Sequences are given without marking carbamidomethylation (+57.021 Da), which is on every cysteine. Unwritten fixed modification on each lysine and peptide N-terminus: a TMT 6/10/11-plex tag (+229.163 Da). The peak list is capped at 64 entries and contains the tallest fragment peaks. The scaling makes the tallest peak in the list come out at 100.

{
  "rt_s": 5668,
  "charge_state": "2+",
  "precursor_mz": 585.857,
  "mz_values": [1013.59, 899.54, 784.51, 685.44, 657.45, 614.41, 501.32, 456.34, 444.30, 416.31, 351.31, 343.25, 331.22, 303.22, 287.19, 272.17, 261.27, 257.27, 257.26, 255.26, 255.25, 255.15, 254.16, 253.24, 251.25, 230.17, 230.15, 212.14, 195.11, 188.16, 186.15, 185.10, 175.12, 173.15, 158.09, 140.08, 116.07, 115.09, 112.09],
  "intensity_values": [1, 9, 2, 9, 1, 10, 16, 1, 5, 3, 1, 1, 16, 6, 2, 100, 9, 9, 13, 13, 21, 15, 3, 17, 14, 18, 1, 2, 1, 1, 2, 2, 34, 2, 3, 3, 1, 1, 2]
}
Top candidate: TIGIAVDPR
How sure: very high, 99%
Close rivals: n/a
Calculated monoisotopic mass: 1169.6971 Da | Matched intensity: 68% | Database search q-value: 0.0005 | From protein: 60S ribosomal protein L13 (A0A3Q2DCX1) | Protein positions: 93-101 | Precursor neutral mass: 1169.699 Da | Order not fixed by the main ion series: none
Ions assigned:
m/z 272.17: y2
m/z 175.12: y1
m/z 230.17: tag ion
m/z 501.32: b3
m/z 331.22: b1
m/z 255.15: y2-NH3
m/z 614.41: b4
m/z 899.54: b7
m/z 685.44: b5
m/z 303.22: a1
m/z 444.30: b2
m/z 416.31: a2
m/z 254.16: y2-H2O
m/z 158.09: y1-NH3
m/z 784.51: b6
m/z 112.09: Imm-R-NH3
m/z 657.45: a5

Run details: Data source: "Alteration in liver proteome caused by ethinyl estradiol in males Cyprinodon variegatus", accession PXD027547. Species of origin: Cyprinodon variegatus. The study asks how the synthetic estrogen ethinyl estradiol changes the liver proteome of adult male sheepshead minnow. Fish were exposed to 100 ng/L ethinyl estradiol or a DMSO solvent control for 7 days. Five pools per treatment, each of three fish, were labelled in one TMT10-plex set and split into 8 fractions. Digestion of the proteins employed trypsin. Source instrument: LTQ Orbitrap Elite.